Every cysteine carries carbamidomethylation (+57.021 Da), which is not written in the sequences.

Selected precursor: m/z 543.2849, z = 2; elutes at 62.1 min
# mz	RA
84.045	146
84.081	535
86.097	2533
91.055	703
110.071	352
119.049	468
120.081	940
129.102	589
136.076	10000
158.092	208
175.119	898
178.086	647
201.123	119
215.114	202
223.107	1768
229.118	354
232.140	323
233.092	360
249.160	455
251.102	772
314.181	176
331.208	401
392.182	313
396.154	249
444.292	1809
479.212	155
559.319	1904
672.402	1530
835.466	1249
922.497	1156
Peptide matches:
  YSYLDIVGR - 0.99
Modifications: none; Molecular formula: C50H76N12O15; Precursor mass error: -0.1 ppm; Intensity explained: 85%; Backbone bonds with an ion: 8 of 8; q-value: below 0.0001; Stretches of unproven order: none
Matched peaks: 86.097 imm. L/I | 136.076 imm. Y | 158.092 y1-NH3 | 175.119 y1 | 201.123 internal LD-CO | 215.114 y2-NH3 | 223.107 a2 | 229.118 internal LD | 232.140 y2 | 233.092 b2-H2O | 251.102 b2 | 314.181 y3-NH3 | 331.208 y3 | 392.182 internal YLD | 396.154 b3-H2O | 444.292 y4 | 479.212 internal SYLD | 559.319 y5 | 672.402 y6 | 835.466 y7 | 922.497 y8

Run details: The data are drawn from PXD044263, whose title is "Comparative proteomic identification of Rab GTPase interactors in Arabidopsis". The sample material stems from Arabidopsis thaliana. Sample details: strain: Col-0; material: roots; treatment: naphthyl acetic acid; dose: 5 µM; time: 3 days after treatment (17 days growth); medium: 0.3x Murashige and Skoog, 1% sucrose, liquid; extract: anti-GFP co-immunoprecipitation of crosslinked microsomes. Cleaved with trypsin. Tandem mass spectra were obtained on Q Exactive.